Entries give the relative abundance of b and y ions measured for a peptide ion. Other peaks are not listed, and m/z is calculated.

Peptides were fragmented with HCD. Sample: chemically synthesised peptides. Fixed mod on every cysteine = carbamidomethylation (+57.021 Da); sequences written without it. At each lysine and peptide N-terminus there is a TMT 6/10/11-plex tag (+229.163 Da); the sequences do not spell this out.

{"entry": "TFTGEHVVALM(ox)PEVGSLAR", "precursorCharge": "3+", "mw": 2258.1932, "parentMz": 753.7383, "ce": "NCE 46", "peaks": [
  {"mz": 175.119, "intensity": 21, "annotation": "y1"},
  {"mz": 246.156, "intensity": 3, "annotation": "y2"},
  {"mz": 331.218, "intensity": 13, "annotation": "b1"},
  {"mz": 359.240, "intensity": 2, "annotation": "y3"},
  {"mz": 446.272, "intensity": 1, "annotation": "y4"},
  {"mz": 451.732, "intensity": 56, "annotation": "b6^2"},
  {"mz": 478.286, "intensity": 11, "annotation": "b2"},
  {"mz": 501.266, "intensity": 8, "annotation": "b7^2"},
  {"mz": 503.294, "intensity": 5, "annotation": "y5"},
  {"mz": 550.801, "intensity": 2, "annotation": "b8^2"},
  {"mz": 579.334, "intensity": 14, "annotation": "b3"},
  {"mz": 586.319, "intensity": 2, "annotation": "b9^2"},
  {"mz": 602.362, "intensity": 13, "annotation": "y6"},
  {"mz": 636.355, "intensity": 28, "annotation": "b4"},
  {"mz": 731.405, "intensity": 3, "annotation": "y7"},
  {"mz": 765.398, "intensity": 100, "annotation": "b5"},
  {"mz": 812.430, "intensity": 1, "annotation": "y15^2"},
  {"mz": 828.457, "intensity": 17, "annotation": "y8"},
  {"mz": 902.457, "intensity": 8, "annotation": "b6"},
  {"mz": 1001.525, "intensity": 1, "annotation": "b7"}
]}

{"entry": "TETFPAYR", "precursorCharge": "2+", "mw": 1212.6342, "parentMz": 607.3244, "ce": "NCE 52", "peaks": [
  {"mz": 175.119, "intensity": 100, "annotation": "y1"},
  {"mz": 331.218, "intensity": 32, "annotation": "b1"},
  {"mz": 338.182, "intensity": 12, "annotation": "y2"},
  {"mz": 409.219, "intensity": 4, "annotation": "y3"},
  {"mz": 460.260, "intensity": 75, "annotation": "b2"},
  {"mz": 506.272, "intensity": 19, "annotation": "y4"},
  {"mz": 561.308, "intensity": 68, "annotation": "b3"},
  {"mz": 653.341, "intensity": 5, "annotation": "y5"},
  {"mz": 708.377, "intensity": 19, "annotation": "b4"},
  {"mz": 754.388, "intensity": 4, "annotation": "y6"},
  {"mz": 883.431, "intensity": 1, "annotation": "y7"}
]}

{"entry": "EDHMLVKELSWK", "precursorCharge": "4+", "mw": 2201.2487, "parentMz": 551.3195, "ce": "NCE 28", "peaks": [
  {"mz": 306.153, "intensity": 50, "annotation": "b3^2"},
  {"mz": 371.673, "intensity": 50, "annotation": "b4^2"},
  {"mz": 376.276, "intensity": 25, "annotation": "y1"},
  {"mz": 428.215, "intensity": 38, "annotation": "b5^2"},
  {"mz": 437.921, "intensity": 38, "annotation": "b7^3"},
  {"mz": 474.240, "intensity": 12, "annotation": "b2"},
  {"mz": 477.749, "intensity": 12, "annotation": "b6^2"},
  {"mz": 480.936, "intensity": 100, "annotation": "b8^3"},
  {"mz": 518.630, "intensity": 50, "annotation": "b9^3"},
  {"mz": 547.641, "intensity": 25, "annotation": "b10^3"},
  {"mz": 562.355, "intensity": 25, "annotation": "y2"},
  {"mz": 611.299, "intensity": 50, "annotation": "b3"},
  {"mz": 624.889, "intensity": 50, "annotation": "y6^2"},
  {"mz": 649.387, "intensity": 62, "annotation": "y3"},
  {"mz": 674.424, "intensity": 50, "annotation": "y7^2"},
  {"mz": 730.966, "intensity": 50, "annotation": "y8^2"},
  {"mz": 796.486, "intensity": 12, "annotation": "y9^2"}
]}

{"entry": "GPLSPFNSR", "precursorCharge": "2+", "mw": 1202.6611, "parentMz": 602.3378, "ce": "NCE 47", "peaks": [
  {"mz": 175.119, "intensity": 100, "annotation": "y1"},
  {"mz": 262.151, "intensity": 22, "annotation": "y2"},
  {"mz": 287.192, "intensity": 63, "annotation": "b1"},
  {"mz": 376.194, "intensity": 9, "annotation": "y3"},
  {"mz": 384.244, "intensity": 15, "annotation": "b2"},
  {"mz": 497.328, "intensity": 54, "annotation": "b3"},
  {"mz": 523.262, "intensity": 4, "annotation": "y4"},
  {"mz": 584.361, "intensity": 89, "annotation": "b4"},
  {"mz": 620.315, "intensity": 26, "annotation": "y5"},
  {"mz": 707.347, "intensity": 12, "annotation": "y6"},
  {"mz": 820.431, "intensity": 4, "annotation": "y7"},
  {"mz": 828.482, "intensity": 5, "annotation": "b6"},
  {"mz": 917.484, "intensity": 9, "annotation": "y8"},
  {"mz": 942.525, "intensity": 2, "annotation": "b7"}
]}

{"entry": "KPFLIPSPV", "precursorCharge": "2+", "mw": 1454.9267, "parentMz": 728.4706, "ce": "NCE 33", "peaks": [
  {"mz": 215.139, "intensity": 100, "annotation": "y2"},
  {"mz": 302.171, "intensity": 9, "annotation": "y3"},
  {"mz": 399.224, "intensity": 29, "annotation": "y4"},
  {"mz": 472.820, "intensity": 40, "annotation": "b4^2"},
  {"mz": 512.308, "intensity": 3, "annotation": "y5"},
  {"mz": 529.362, "intensity": 92, "annotation": "b5^2"},
  {"mz": 577.889, "intensity": 5, "annotation": "b6^2"},
  {"mz": 587.428, "intensity": 23, "annotation": "b1"},
  {"mz": 621.405, "intensity": 32, "annotation": "b7^2"},
  {"mz": 831.549, "intensity": 3, "annotation": "b3"},
  {"mz": 944.633, "intensity": 19, "annotation": "b4"},
  {"mz": 1057.717, "intensity": 36, "annotation": "b5"},
  {"mz": 1241.802, "intensity": 7, "annotation": "b7"}
]}

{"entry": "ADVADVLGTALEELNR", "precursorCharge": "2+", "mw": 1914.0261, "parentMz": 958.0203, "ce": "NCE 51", "peaks": [
  {"mz": 175.119, "intensity": 31, "annotation": "y1"},
  {"mz": 289.162, "intensity": 5, "annotation": "y2"},
  {"mz": 301.207, "intensity": 22, "annotation": "b1"},
  {"mz": 402.246, "intensity": 8, "annotation": "y3"},
  {"mz": 416.234, "intensity": 100, "annotation": "b2"},
  {"mz": 515.303, "intensity": 19, "annotation": "b3"},
  {"mz": 531.289, "intensity": 7, "annotation": "y4"},
  {"mz": 586.340, "intensity": 13, "annotation": "b4"},
  {"mz": 660.331, "intensity": 2, "annotation": "y5"},
  {"mz": 701.367, "intensity": 91, "annotation": "b5"},
  {"mz": 773.415, "intensity": 1, "annotation": "y6"},
  {"mz": 800.435, "intensity": 25, "annotation": "b6"},
  {"mz": 844.452, "intensity": 1, "annotation": "y7"},
  {"mz": 913.519, "intensity": 4, "annotation": "b7"},
  {"mz": 970.541, "intensity": 2, "annotation": "b8"},
  {"mz": 1214.674, "intensity": 1, "annotation": "y11"}
]}

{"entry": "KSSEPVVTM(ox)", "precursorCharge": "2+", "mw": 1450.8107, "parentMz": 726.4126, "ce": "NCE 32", "peaks": [
  {"mz": 166.053, "intensity": 16, "annotation": "y1"},
  {"mz": 267.101, "intensity": 33, "annotation": "y2"},
  {"mz": 366.169, "intensity": 5, "annotation": "y3"},
  {"mz": 445.771, "intensity": 22, "annotation": "b4^2"},
  {"mz": 494.297, "intensity": 29, "annotation": "b5^2"},
  {"mz": 543.832, "intensity": 100, "annotation": "b6^2"},
  {"mz": 562.291, "intensity": 5, "annotation": "y5"},
  {"mz": 587.428, "intensity": 5, "annotation": "b1"},
  {"mz": 593.366, "intensity": 85, "annotation": "b7^2"},
  {"mz": 643.890, "intensity": 35, "annotation": "b8^2"},
  {"mz": 674.460, "intensity": 2, "annotation": "b2"},
  {"mz": 761.492, "intensity": 3, "annotation": "b3"},
  {"mz": 890.535, "intensity": 26, "annotation": "b4"},
  {"mz": 987.588, "intensity": 4, "annotation": "b5"},
  {"mz": 1086.656, "intensity": 31, "annotation": "b6"},
  {"mz": 1185.724, "intensity": 26, "annotation": "b7"},
  {"mz": 1286.772, "intensity": 3, "annotation": "b8"}
]}

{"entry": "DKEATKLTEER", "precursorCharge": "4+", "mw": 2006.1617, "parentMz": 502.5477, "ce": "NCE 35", "peaks": [
  {"mz": 175.119, "intensity": 5, "annotation": "y1"},
  {"mz": 304.162, "intensity": 7, "annotation": "y2"},
  {"mz": 345.197, "intensity": 2, "annotation": "b1"},
  {"mz": 416.252, "intensity": 1, "annotation": "b3^2"},
  {"mz": 454.285, "intensity": 2, "annotation": "b6^3"},
  {"mz": 491.980, "intensity": 2, "annotation": "b7^3"},
  {"mz": 502.295, "intensity": 10, "annotation": "b5^2"},
  {"mz": 502.801, "intensity": 100, "annotation": "y6^2"},
  {"mz": 525.662, "intensity": 2, "annotation": "b8^3"},
  {"mz": 554.998, "intensity": 2, "annotation": "y10^3"},
  {"mz": 568.676, "intensity": 11, "annotation": "b9^3"},
  {"mz": 588.843, "intensity": 1, "annotation": "y8^2"},
  {"mz": 611.691, "intensity": 6, "annotation": "b10^3"}
]}

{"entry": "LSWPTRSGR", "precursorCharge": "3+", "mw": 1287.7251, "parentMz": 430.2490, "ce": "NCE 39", "peaks": [
  {"mz": 175.119, "intensity": 85, "annotation": "y1"},
  {"mz": 232.140, "intensity": 17, "annotation": "y2"},
  {"mz": 238.140, "intensity": 7, "annotation": "y4^2"},
  {"mz": 288.664, "intensity": 3, "annotation": "y5^2"},
  {"mz": 319.172, "intensity": 64, "annotation": "y3"},
  {"mz": 337.191, "intensity": 39, "annotation": "y6^2"},
  {"mz": 343.254, "intensity": 93, "annotation": "b1"},
  {"mz": 430.286, "intensity": 100, "annotation": "b2"},
  {"mz": 473.746, "intensity": 70, "annotation": "y8^2"},
  {"mz": 475.274, "intensity": 4, "annotation": "y4"},
  {"mz": 485.787, "intensity": 7, "annotation": "b6^2"},
  {"mz": 529.303, "intensity": 7, "annotation": "b7^2"},
  {"mz": 576.321, "intensity": 4, "annotation": "y5"},
  {"mz": 616.366, "intensity": 64, "annotation": "b3"},
  {"mz": 673.374, "intensity": 23, "annotation": "y6"},
  {"mz": 946.485, "intensity": 7, "annotation": "y8"}
]}

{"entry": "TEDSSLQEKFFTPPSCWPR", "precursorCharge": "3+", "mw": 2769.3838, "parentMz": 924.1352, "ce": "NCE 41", "peaks": [
  {"mz": 175.119, "intensity": 46, "annotation": "y1"},
  {"mz": 272.172, "intensity": 51, "annotation": "y2"},
  {"mz": 331.218, "intensity": 16, "annotation": "b1"},
  {"mz": 460.260, "intensity": 21, "annotation": "b2"},
  {"mz": 575.287, "intensity": 80, "annotation": "b3"},
  {"mz": 662.319, "intensity": 20, "annotation": "b4"},
  {"mz": 738.901, "intensity": 36, "annotation": "b9^2"},
  {"mz": 749.352, "intensity": 49, "annotation": "b5"},
  {"mz": 802.366, "intensity": 30, "annotation": "y6"},
  {"mz": 812.435, "intensity": 35, "annotation": "b10^2"},
  {"mz": 862.436, "intensity": 27, "annotation": "b6"},
  {"mz": 885.969, "intensity": 25, "annotation": "b11^2"},
  {"mz": 899.419, "intensity": 100, "annotation": "y7"},
  {"mz": 936.493, "intensity": 27, "annotation": "b12^2"},
  {"mz": 990.494, "intensity": 29, "annotation": "b7"},
  {"mz": 1000.467, "intensity": 17, "annotation": "y8"},
  {"mz": 1119.537, "intensity": 24, "annotation": "b8"},
  {"mz": 1147.535, "intensity": 25, "annotation": "y9"},
  {"mz": 1294.604, "intensity": 21, "annotation": "y10"}
]}

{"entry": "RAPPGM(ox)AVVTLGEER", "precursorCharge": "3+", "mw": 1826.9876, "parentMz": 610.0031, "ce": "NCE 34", "peaks": [
  {"mz": 175.119, "intensity": 58, "annotation": "y1"},
  {"mz": 193.639, "intensity": 3, "annotation": "b1^2"},
  {"mz": 229.158, "intensity": 4, "annotation": "b2^2"},
  {"mz": 277.684, "intensity": 7, "annotation": "b3^2"},
  {"mz": 302.158, "intensity": 1, "annotation": "y5^2"},
  {"mz": 304.162, "intensity": 100, "annotation": "y2"},
  {"mz": 326.211, "intensity": 5, "annotation": "b4^2"},
  {"mz": 352.682, "intensity": 2, "annotation": "y6^2"},
  {"mz": 354.721, "intensity": 10, "annotation": "b5^2"},
  {"mz": 386.271, "intensity": 13, "annotation": "b1"},
  {"mz": 402.217, "intensity": 2, "annotation": "y7^2"},
  {"mz": 428.239, "intensity": 24, "annotation": "b6^2"},
  {"mz": 433.204, "intensity": 2, "annotation": "y3"},
  {"mz": 457.308, "intensity": 12, "annotation": "b2"},
  {"mz": 463.758, "intensity": 36, "annotation": "b7^2"},
  {"mz": 490.226, "intensity": 40, "annotation": "y4"},
  {"mz": 513.292, "intensity": 49, "annotation": "b8^2"},
  {"mz": 562.826, "intensity": 34, "annotation": "b9^2"},
  {"mz": 603.310, "intensity": 37, "annotation": "y5"},
  {"mz": 613.350, "intensity": 31, "annotation": "b10^2"},
  {"mz": 669.892, "intensity": 8, "annotation": "b11^2"},
  {"mz": 686.350, "intensity": 17, "annotation": "y13^2"},
  {"mz": 698.403, "intensity": 14, "annotation": "b12^2"},
  {"mz": 704.357, "intensity": 77, "annotation": "y6"},
  {"mz": 708.435, "intensity": 5, "annotation": "b5"},
  {"mz": 762.924, "intensity": 29, "annotation": "b13^2"},
  {"mz": 803.426, "intensity": 74, "annotation": "y7"},
  {"mz": 827.445, "intensity": 10, "annotation": "b14^2"},
  {"mz": 855.471, "intensity": 1, "annotation": "b6"},
  {"mz": 902.494, "intensity": 18, "annotation": "y8"},
  {"mz": 926.508, "intensity": 3, "annotation": "b7"},
  {"mz": 973.531, "intensity": 14, "annotation": "y9"},
  {"mz": 1025.576, "intensity": 2, "annotation": "b8"}
]}

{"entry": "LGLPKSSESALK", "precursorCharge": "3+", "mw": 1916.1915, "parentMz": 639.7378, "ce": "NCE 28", "peaks": [
  {"mz": 343.254, "intensity": 30, "annotation": "b1"},
  {"mz": 376.276, "intensity": 28, "annotation": "y1"},
  {"mz": 400.276, "intensity": 13, "annotation": "b2"},
  {"mz": 484.339, "intensity": 12, "annotation": "b5^2"},
  {"mz": 489.360, "intensity": 10, "annotation": "y2"},
  {"mz": 513.360, "intensity": 38, "annotation": "b3"},
  {"mz": 527.855, "intensity": 17, "annotation": "b6^2"},
  {"mz": 560.397, "intensity": 8, "annotation": "y3"},
  {"mz": 571.371, "intensity": 11, "annotation": "b7^2"},
  {"mz": 635.892, "intensity": 67, "annotation": "b8^2"},
  {"mz": 647.429, "intensity": 28, "annotation": "y4"},
  {"mz": 702.927, "intensity": 100, "annotation": "y9^2"},
  {"mz": 714.927, "intensity": 19, "annotation": "b10^2"},
  {"mz": 759.469, "intensity": 8, "annotation": "y10^2"},
  {"mz": 771.469, "intensity": 16, "annotation": "b11^2"},
  {"mz": 776.472, "intensity": 5, "annotation": "y5"},
  {"mz": 787.980, "intensity": 51, "annotation": "y11^2"},
  {"mz": 950.536, "intensity": 10, "annotation": "y7"}
]}

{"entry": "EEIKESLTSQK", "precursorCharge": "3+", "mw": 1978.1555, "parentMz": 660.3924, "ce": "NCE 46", "peaks": [
  {"mz": 359.213, "intensity": 50, "annotation": "b1"},
  {"mz": 376.276, "intensity": 40, "annotation": "y1"},
  {"mz": 479.802, "intensity": 9, "annotation": "b4^2"},
  {"mz": 488.255, "intensity": 100, "annotation": "b2"},
  {"mz": 504.334, "intensity": 19, "annotation": "y2"},
  {"mz": 544.324, "intensity": 17, "annotation": "b5^2"},
  {"mz": 587.840, "intensity": 22, "annotation": "b6^2"},
  {"mz": 591.366, "intensity": 31, "annotation": "y3"},
  {"mz": 601.339, "intensity": 38, "annotation": "b3"},
  {"mz": 644.382, "intensity": 9, "annotation": "b7^2"},
  {"mz": 689.919, "intensity": 3, "annotation": "y8^2"},
  {"mz": 692.414, "intensity": 24, "annotation": "y4"},
  {"mz": 694.906, "intensity": 4, "annotation": "b8^2"},
  {"mz": 738.422, "intensity": 3, "annotation": "b9^2"},
  {"mz": 805.498, "intensity": 12, "annotation": "y5"},
  {"mz": 892.530, "intensity": 13, "annotation": "y6"},
  {"mz": 1021.573, "intensity": 11, "annotation": "y7"},
  {"mz": 1087.640, "intensity": 6, "annotation": "b5"},
  {"mz": 1174.672, "intensity": 5, "annotation": "b6"}
]}